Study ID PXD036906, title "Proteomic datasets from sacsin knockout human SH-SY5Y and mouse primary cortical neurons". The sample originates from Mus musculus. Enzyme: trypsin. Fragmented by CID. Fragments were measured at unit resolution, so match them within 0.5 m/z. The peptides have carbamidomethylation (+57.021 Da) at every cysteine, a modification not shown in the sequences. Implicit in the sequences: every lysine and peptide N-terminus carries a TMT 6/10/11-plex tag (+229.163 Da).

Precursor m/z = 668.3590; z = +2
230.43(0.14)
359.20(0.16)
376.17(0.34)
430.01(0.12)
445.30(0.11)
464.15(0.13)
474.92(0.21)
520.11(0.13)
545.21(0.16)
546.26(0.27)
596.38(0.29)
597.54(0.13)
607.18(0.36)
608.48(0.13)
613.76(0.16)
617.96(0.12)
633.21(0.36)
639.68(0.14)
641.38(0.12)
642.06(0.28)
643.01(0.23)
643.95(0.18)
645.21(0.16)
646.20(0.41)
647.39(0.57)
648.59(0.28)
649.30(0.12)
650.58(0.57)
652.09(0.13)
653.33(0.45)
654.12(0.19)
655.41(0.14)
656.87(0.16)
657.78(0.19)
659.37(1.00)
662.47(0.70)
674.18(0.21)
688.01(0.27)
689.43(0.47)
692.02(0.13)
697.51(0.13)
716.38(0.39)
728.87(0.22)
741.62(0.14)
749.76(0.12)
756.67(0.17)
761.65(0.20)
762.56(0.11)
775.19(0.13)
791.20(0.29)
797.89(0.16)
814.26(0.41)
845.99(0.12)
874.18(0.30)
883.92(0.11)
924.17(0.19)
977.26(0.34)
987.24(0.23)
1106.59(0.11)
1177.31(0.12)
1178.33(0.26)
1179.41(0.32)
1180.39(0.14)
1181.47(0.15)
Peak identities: y6 (662.47), y7 (791.20), y8 (977.26), b1 (359.20), b2 (545.21), b3 (674.18), b4 (775.19), b5 (874.18), b6 (987.24), a3 (646.20), parent-H2O(2+) (659.37)
Assignment: EWETVLSSR, almost certain
Mods: only the fixed ones | Bond coverage: 6 of 8 | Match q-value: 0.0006 | From protein: Protein HIRA (Hira, Q61666) | Protein's organism: Mus musculus | Precursor neutral mass: 1334.703 Da | Residues the ladder does not order: S7-R9